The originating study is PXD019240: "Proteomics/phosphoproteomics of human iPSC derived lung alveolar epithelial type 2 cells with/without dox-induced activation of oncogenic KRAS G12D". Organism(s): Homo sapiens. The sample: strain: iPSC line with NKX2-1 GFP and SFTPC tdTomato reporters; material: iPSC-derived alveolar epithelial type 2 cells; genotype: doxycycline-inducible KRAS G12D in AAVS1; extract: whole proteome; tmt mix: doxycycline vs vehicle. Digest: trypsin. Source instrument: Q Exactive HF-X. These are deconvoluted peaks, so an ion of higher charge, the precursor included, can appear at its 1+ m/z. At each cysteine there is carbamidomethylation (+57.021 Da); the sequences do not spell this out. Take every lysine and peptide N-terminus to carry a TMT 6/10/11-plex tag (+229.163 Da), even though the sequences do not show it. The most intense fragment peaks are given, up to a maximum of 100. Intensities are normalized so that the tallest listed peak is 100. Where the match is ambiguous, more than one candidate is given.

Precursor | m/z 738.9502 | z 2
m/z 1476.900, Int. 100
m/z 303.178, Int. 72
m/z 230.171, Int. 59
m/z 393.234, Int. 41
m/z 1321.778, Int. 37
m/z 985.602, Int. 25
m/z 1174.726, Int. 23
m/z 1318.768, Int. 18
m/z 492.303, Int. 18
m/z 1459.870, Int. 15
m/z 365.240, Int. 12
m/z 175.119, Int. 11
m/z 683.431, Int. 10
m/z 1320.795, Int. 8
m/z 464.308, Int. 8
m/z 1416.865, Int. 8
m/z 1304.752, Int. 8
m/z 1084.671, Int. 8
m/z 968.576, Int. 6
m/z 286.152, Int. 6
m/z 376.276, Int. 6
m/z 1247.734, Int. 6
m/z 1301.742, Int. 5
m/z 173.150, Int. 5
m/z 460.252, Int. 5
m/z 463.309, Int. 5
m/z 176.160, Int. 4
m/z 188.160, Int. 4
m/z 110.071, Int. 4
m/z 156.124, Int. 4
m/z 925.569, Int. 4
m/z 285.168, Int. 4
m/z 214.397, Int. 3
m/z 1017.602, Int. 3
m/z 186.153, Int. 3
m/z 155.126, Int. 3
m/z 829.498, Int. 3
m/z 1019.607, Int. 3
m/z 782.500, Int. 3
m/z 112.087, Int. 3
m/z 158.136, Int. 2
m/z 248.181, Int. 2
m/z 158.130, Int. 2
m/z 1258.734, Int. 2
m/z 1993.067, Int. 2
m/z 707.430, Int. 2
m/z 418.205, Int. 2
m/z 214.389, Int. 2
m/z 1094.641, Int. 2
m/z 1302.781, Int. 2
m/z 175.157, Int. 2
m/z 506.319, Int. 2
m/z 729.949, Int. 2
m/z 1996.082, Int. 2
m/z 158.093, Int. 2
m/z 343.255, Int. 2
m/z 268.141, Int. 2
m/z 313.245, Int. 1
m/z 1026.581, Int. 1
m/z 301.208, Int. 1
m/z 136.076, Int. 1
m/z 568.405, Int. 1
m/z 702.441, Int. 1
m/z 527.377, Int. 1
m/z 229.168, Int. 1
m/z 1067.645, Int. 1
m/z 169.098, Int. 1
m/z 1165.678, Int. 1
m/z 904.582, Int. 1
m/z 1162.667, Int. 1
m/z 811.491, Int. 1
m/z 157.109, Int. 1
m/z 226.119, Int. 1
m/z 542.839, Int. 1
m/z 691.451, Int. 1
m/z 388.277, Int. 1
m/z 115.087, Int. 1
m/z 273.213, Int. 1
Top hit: YVPLKDQR
Reliability: 0.99
Molecular formula: C62[13C]8H115N15[15N]2O17
Calculated mass: 1475.8866 Da
Intensity explained: 67%
Backbone bonds with an ion: 6 of 7
Source protein: Phosphorylase b kinase regulatory subunit beta (PHKB, Q93100)
Residues: 470-477
Precursor neutral mass: 1475.886 Da
Interpreted peaks: Imm-R-NH3 at 112.087, Imm-Y at 136.076, y1-H2O at 157.109, y1-NH3 at 158.093, y1 at 175.119, whole tag at 230.171, y2-H2O at 285.168, y2-NH3 at 286.152, y2 at 303.178, a1 at 365.240, b1 at 393.234, y3 at 418.205, a2 at 464.308, b2 at 492.303, y7^2+ at 542.839, int PLK at 568.405, int PLKD at 683.431, b4 at 702.441, precursor-H2O^2+ at 729.949, int PLKDQ at 811.491, y6-NH3 at 968.576, y6 at 985.602, y7-NH3 at 1067.645, y7 at 1084.671, b6 at 1174.726, b7 at 1302.781, precursor at 1476.900